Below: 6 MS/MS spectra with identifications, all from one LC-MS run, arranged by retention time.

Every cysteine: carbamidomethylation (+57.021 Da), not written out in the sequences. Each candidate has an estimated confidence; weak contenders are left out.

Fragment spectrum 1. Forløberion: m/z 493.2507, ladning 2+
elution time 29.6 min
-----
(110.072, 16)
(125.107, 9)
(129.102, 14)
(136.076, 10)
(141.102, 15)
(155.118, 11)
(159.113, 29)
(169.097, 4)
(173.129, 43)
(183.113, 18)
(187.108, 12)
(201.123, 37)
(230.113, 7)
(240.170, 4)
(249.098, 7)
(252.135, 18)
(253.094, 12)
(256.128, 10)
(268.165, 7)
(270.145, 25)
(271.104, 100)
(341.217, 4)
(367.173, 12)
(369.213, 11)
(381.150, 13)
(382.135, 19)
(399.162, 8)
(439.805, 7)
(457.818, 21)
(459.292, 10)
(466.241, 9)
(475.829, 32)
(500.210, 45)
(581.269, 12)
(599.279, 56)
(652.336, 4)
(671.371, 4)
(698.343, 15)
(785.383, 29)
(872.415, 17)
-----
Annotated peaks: y_2 +HD (271.104), y_3 +Q (399.162), y_4 +T (500.210), y_5 +V (599.279), y_6 +V (698.343), y_7 +S (785.383), y_8 +S (872.415), b_2 +LS (201.123), y_2-H2O (253.094), y_3-H2O (381.150), y_3-NH3 (382.135), y_5-H2O (581.269), b_2-H2O (183.113), b_3-H2O (270.145), b_4-H2O (369.213), a_2 (173.129), int(SV-CO) (159.113), int(SV-H2O) (169.097), int(SV) (187.108), int(TQ) (230.113), int(TQH) (367.173), int(VTQH) (466.241), immonium H (110.072)
Plausible peptides: {"LSSVVTQHD": "99%"}
Chemical formula: C41H68N12O16 | Protein's organism: Homo sapiens | Observed mass: 984.487 Da

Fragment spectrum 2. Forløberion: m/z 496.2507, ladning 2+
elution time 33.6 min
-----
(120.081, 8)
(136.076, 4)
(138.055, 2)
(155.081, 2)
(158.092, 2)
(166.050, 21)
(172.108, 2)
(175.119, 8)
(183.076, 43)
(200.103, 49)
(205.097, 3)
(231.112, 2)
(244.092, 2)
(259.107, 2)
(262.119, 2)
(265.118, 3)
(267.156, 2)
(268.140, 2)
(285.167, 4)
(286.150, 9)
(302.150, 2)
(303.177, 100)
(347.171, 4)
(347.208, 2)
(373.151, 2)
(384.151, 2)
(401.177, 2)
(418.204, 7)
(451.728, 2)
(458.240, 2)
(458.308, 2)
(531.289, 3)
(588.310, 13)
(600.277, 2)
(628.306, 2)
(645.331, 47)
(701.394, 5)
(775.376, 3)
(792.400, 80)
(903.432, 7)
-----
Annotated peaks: y_1 +R (175.119), y_2 +Q (303.177), y_3 +D (418.204), y_4 +I (531.289), y_5 +G (588.310), y_6 +G (645.331), y_7 +F (792.400), b_2 +AQ (200.103), b_3 +F (347.171), y_1-NH3 (158.092), y_2-H2O (285.167), y_2-NH3 (286.150), y_3-NH3 (401.177), y_6-NH3 (628.306), y_7-NH3 (775.376), y_8-NH3 (903.432), y_8-H2O^2+ (451.728), b_2-NH3 (183.076), a_2 (172.108), int(FG) (205.097), int(DQ) (244.092), int(FGG) (262.119), immonium F (120.081)
Plausible peptides: {"AQFGGIDQR": "99%"}
Chemical formula: C42H66N14O14 | Protein's organism: Homo sapiens | Observed mass: 990.487 Da

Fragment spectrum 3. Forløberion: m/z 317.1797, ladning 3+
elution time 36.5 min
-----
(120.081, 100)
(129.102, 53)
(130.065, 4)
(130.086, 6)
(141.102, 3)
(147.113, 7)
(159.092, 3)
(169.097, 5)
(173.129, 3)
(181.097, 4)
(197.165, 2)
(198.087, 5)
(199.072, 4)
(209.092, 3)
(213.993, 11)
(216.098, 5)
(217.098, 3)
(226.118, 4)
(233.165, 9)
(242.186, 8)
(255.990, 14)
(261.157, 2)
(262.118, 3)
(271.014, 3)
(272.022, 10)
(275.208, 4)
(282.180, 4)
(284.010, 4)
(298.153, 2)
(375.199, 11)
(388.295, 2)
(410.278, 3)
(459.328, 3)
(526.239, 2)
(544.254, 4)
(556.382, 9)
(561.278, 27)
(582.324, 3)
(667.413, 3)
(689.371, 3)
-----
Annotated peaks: y_1 +K (147.113), y_3 +NN (375.199), y_4 +W (561.278), b_2 +FI (261.157), b_5 +KWN (689.371), y_1-H2O (129.102), y_1-NH3 (130.086), y_4-NH3 (544.254), a_2 (233.165), int(IK) (242.186), immonium F (120.081), immonium W (159.092)
Plausible peptides: {"FIKWNNK": "99%"}
Chemical formula: C46H68N12O10 | Observed mass: 948.517 Da

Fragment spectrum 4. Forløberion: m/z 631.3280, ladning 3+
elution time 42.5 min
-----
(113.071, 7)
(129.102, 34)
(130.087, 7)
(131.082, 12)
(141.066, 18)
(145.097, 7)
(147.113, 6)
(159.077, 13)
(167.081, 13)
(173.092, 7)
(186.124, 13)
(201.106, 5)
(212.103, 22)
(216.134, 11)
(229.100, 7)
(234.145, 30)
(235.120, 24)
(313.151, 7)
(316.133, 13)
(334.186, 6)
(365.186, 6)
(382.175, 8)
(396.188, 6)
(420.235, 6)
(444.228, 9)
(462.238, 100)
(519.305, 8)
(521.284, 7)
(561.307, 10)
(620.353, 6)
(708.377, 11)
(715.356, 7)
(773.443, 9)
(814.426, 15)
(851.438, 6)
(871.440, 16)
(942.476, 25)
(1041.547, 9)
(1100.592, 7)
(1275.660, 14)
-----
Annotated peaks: y_1 +K (147.113), y_2 +S (234.145), y_3 +M (365.186), y_4 +P (462.238), y_5 +V (561.307), y_6 +F (708.377), y_7 +Y (871.440), y_8 +A (942.476), y_9 +V (1041.547), y_11 +PH (1275.660), b_2 +GT (159.077), b_9 (851.438), y_1-H2O (129.102), y_1-NH3 (130.087), y_2-H2O (216.134), y_4-H2O (444.228), b_2-H2O (141.066), b_3-H2O (212.103), b_4-H2O (313.151), a_2 (131.082), int(TA-CO) (145.097), int(TA) (173.092), int(GK) (186.124), int(PM-CO) (201.106), int(PM) (229.100), int(PH) (235.120), int(PMS) (316.133), int(PHV) (334.186), int(AYF) (382.175), int(GKPH) (420.235), int(PHVAYF) (715.356)
Plausible peptides: {"GTATTGKPHVAYFVPMSK": "99%"}
Chemical formula: C86H134N22O24S | Protein's organism: Homo sapiens | Observed mass: 1890.962 Da

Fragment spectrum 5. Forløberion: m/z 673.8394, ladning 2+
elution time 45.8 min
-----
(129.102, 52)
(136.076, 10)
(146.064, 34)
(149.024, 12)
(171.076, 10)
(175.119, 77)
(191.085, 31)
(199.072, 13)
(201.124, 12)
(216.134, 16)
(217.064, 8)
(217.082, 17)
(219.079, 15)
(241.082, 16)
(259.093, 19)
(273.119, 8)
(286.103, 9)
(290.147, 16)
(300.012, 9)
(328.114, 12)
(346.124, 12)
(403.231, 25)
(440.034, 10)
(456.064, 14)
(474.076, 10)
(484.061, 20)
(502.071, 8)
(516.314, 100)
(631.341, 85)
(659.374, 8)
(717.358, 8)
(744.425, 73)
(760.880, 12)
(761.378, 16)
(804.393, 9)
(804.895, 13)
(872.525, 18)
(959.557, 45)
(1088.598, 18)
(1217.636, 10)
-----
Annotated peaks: y_1 +R (175.119), y_2 +D (290.147), y_3 +L (403.231), y_4 +L (516.314), y_5 +D (631.341), y_6 +I (744.425), y_7 +K (872.525), y_8 +S (959.557), y_9 +E (1088.598), y_10 +E (1217.636), b_2 +EE (259.093), y_2-NH3 (273.119), b_2-H2O (241.082), int(ES-H2O) (199.072), int(SK) (216.134), int(ES) (217.082), int(EES-H2O) (328.114), int(EES) (346.124)
Plausible peptides: {"EEESKIDLLDR": "90%"}
Chemical formula: C56H95N15O23 | Protein's organism: Homo sapiens | Observed mass: 1345.664 Da

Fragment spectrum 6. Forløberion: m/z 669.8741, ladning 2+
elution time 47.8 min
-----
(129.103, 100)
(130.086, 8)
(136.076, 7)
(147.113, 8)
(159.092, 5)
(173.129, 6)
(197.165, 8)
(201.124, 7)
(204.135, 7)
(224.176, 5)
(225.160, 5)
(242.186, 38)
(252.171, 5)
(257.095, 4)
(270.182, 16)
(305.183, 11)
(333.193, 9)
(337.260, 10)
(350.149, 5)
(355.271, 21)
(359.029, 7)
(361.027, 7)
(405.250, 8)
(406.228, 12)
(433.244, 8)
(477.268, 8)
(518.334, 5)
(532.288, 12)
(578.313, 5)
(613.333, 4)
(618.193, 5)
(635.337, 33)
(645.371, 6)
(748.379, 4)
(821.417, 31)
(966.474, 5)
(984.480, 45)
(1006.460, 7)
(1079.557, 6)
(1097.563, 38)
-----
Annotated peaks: y_1 +K (147.113), y_2 +G (204.135), y_3 +T (305.183), y_4 +T (406.228), y_5 +A (477.268), y_6 +T (578.313), y_7 +G (635.337), y_8 +W (821.417), y_9 +Y (984.480), y_10 +I (1097.563), y_11^2+ +K (613.333), b_2 +LK (242.186), b_3 +I (355.271), b_4 +Y (518.334), y_1-H2O (129.103), y_1-NH3 (130.086), y_9-H2O (966.474), y_10-H2O (1079.557), b_2-H2O (224.176), b_2-NH3 (225.160), b_3-H2O (337.260), int(YW) (350.149), int(KIY) (405.250), immonium Y (136.076), immonium W (159.092)
Plausible peptides: {"LKIYWGTATTGK": "99%"}
Chemical formula: C63H99N15O17 | Protein's organism: Homo sapiens | Observed mass: 1337.734 Da

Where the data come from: The sample originates from Homo sapiens. Fragmented by HCD.